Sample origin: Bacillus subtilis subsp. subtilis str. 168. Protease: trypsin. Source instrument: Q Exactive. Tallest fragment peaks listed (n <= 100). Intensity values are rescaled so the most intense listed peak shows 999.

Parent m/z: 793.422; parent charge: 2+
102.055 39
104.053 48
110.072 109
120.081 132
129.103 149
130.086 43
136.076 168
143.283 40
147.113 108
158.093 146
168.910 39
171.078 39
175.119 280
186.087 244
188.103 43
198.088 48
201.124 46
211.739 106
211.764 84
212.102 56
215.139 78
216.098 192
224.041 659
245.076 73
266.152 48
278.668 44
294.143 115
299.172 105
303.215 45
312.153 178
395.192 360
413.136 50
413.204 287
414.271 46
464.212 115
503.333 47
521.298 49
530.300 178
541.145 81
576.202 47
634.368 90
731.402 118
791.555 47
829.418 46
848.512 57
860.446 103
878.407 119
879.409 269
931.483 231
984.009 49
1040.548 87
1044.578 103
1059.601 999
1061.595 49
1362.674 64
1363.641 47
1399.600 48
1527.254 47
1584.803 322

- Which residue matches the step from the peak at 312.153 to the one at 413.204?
  The two peaks differ by 101.051; this matches threonine (T), residue mass 101.048.

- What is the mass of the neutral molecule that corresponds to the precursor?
  (m/z − 1.00728) × 2 = 1584.829 Da.

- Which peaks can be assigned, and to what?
  175.119 y1 +R; 303.215 y2 +K; 503.333 y4 +SI; 634.368 y5 +M; 848.512 y7 +TI; 1059.601 y9 +PN; 530.300 y9++; 312.153 b3 +(pyro)-QSI; 413.204 b4 +T; 158.093 y1-NH3; 521.298 y9-H2O++; 294.143 b3-H2O; 395.192 b4-H2O; 171.078 a2; 104.053 Imm-M

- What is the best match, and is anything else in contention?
  (pyro)-QSITNPNTIMSIKR
How sure: 0.99

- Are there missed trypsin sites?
  Missed cleavages: 1; C-terminal to K13.

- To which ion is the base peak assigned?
  m/z 1059.601 is identified as y9, representing the last 9 residues (PNTIMSIKR), charge 1+.